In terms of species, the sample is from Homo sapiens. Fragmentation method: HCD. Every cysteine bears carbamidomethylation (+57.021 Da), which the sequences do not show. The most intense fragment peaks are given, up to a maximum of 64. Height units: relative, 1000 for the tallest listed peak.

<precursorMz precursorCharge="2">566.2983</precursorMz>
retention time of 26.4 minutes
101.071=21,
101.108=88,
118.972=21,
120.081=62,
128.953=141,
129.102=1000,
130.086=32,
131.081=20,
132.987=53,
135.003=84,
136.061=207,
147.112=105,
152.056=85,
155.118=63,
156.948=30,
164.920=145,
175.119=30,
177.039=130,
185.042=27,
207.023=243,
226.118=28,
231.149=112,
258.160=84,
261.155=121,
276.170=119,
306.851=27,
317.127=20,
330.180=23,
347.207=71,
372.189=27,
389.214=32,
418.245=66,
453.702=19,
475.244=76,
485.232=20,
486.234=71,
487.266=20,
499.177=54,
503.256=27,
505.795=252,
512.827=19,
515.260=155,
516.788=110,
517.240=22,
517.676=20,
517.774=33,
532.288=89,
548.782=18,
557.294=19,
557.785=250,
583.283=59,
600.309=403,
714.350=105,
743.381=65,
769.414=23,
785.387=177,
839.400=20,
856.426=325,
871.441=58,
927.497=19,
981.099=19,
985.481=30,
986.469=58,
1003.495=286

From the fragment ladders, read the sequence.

Converting the precursor at m/z 566.2983 (2+) to neutral mass gives 1130.582 Da.

Beginning at water plus a proton (19.018), read the y ions from the C-terminus:
y1 147.112: +128.094 = K
y2 261.155: +114.043 = N
y3 389.214: +128.059 = Q
y4 503.256: +114.042 = N
y5 600.309: +97.053 = P
y6 714.350: +114.041 = N
y7 785.387: +71.037 = A
y8 856.426: +71.039 = A
y9 1003.495: +147.069 = F
MH+ - last y ion: 128.09 = K

For the b series, read from the N-terminus and start from a proton (1.007):
b2 276.170: +275.163 = tentatively F + K, order unknown
b3 347.207: +71.037 = A
b4 418.245: +71.038 = A
b5 532.288: +114.043 = N
b7 743.381: +211.093 = tentatively N + P, order unknown
b8 871.441: +128.060 = Q
b9 985.481: +114.040 = N
Difference between MH+ less water and the last b ion: 128.10 = K

It matches KFAANPNQNK, which is 1130.583 Da by calculation.

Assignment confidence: high
Fragment assignments: 147.112 y1, 261.155 y2, 389.214 y3, 503.256 y4, 600.309 y5, 714.350 y6, 785.387 y7, 856.426 y8, 1003.495 y9, 276.170 b2, 347.207 b3, 418.245 b4, 532.288 b5, 743.381 b7, 871.441 b8, 985.481 b9, 129.102 y1-H2O, 130.086 y1-NH3, 486.234 y4-NH3, 583.283 y5-NH3, 839.400 y8-NH3, 986.469 y9-NH3, 258.160 b2-H2O, 330.180 b3-NH3, 515.260 b5-NH3, 101.108 a1, 557.294 p-H2O(2+), 557.785 p-NH3(2+), 101.071 imm(Q), 120.081 imm(F)